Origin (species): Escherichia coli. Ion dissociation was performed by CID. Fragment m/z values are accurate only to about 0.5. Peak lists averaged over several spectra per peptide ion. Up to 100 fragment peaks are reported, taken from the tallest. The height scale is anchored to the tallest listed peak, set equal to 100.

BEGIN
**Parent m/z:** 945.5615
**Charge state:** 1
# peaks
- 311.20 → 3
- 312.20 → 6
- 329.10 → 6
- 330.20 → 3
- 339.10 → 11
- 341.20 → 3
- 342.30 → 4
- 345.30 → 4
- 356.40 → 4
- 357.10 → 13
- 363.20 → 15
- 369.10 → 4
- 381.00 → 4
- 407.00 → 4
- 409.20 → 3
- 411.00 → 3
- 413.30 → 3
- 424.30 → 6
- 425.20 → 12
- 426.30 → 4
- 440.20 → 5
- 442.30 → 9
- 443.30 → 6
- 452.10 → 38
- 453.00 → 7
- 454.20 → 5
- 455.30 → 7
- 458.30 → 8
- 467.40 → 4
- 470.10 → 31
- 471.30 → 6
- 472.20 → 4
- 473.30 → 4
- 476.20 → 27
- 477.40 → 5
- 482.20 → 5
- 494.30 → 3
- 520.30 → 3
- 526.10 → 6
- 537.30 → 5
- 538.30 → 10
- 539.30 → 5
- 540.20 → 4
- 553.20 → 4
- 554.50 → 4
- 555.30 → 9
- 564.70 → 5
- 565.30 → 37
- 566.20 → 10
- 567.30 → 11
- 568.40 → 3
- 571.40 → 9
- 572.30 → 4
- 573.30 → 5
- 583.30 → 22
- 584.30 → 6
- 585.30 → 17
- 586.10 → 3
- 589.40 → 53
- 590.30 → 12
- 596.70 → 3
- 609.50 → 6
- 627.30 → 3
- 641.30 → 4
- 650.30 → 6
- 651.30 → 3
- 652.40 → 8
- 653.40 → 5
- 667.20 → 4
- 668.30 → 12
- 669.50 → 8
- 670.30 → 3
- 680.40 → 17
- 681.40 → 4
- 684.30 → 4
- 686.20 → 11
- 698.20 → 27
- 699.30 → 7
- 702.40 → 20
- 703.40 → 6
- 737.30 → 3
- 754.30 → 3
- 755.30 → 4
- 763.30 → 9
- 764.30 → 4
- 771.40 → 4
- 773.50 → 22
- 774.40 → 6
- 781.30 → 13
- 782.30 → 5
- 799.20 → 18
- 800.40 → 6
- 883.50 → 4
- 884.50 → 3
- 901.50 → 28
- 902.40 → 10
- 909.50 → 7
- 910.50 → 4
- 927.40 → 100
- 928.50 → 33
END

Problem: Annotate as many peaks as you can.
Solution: 363.20 -> y3 +DTK | 476.20 -> y4 +L | 589.40 -> y5 +L | 702.40 -> y6 +I | 773.50 -> y7 +A | 357.10 -> b4 | 470.10 -> b5 +L | 583.30 -> b6 +L | 698.20 -> b7 +D | 799.20 -> b8 +T | 571.40 -> y5-H2O | 339.10 -> b4-H2O | 452.10 -> b5-H2O | 565.30 -> b6-H2O | 680.40 -> b7-H2O | 781.30 -> b8-H2O | 442.30 -> a5 | 555.30 -> a6 | 927.40 -> parent-H2O | 453.00 -> b5-H2O 13C | 471.30 -> b5 13C | 477.40 -> y4 13C | 566.20 -> b6-H2O 13C | 572.30 -> y5-H2O 13C | 584.30 -> b6 13C | 590.30 -> y5 13C | 681.40 -> b7-H2O 13C | 699.30 -> b7 13C | 703.40 -> y6 13C | 774.40 -> y7 13C | 782.30 -> b8-H2O 13C

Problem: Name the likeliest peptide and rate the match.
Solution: TAAILLDTK
Est. probability: 99%

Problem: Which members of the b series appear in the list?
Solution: b4, b5, b6, b7 and b8.

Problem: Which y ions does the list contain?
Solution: y3, y4, y5, y6 and y7.

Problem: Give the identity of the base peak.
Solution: It is parent-H2O at m/z 927.40: the whole peptide after loss of water.

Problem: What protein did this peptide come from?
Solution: Pyruvate kinase I (pykF, P0AD61), residues 60 to 68.